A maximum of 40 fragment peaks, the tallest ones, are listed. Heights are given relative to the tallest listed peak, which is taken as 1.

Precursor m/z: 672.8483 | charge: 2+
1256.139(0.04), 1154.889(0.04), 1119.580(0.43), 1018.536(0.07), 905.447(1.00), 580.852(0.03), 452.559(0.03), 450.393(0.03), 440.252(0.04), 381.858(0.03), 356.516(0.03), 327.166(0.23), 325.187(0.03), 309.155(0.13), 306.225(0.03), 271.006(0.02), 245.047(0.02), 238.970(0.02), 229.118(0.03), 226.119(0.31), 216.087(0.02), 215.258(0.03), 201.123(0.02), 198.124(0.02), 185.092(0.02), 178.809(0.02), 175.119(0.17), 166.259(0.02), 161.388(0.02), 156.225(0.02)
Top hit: PQTLPLNYQDR
Certainty: fairly confident
Mass error: -1.0 ppm | Intensity explained: 83% | Backbone bonds with an ion: 4 of 10 | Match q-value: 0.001 | Source protein: Gamma-tubulin complex component 3 (Tubgcp3, P58854) | Protein positions: 136-146 | Measured neutral mass: 1343.682 Da
Interpreted peaks:
1256.139(0.04) "?", 1154.889(0.04) "?", 1119.580(0.43) "y9", 1018.536(0.07) "y8", 905.447(1.00) "y7", 580.852(0.03) "?", 452.559(0.03) "?", 450.393(0.03) "?", 440.252(0.04) "b4", 381.858(0.03) "?", 356.516(0.03) "?", 327.166(0.23) "b3", 325.187(0.03) "internal-PLN", 309.155(0.13) "b3-H2O", 306.225(0.03) "?", 271.006(0.02) "?", 245.047(0.02) "?", 238.970(0.02) "?", 229.118(0.03) "?", 226.119(0.31) "b2", 216.087(0.02) "?", 215.258(0.03) "?", 201.123(0.02) "?", 198.124(0.02) "a2", 185.092(0.02) "?", 178.809(0.02) "?", 175.119(0.17) "y1", 166.259(0.02) "?", 161.388(0.02) "?", 156.225(0.02) "?"

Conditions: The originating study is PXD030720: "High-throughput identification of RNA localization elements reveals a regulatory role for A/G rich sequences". Sample organism: Mus musculus. enzyme=trypsin. The experiment used Q Exactive HF as its mass spectrometer. The software merged each recognised isotope cluster into one peak at charge 1.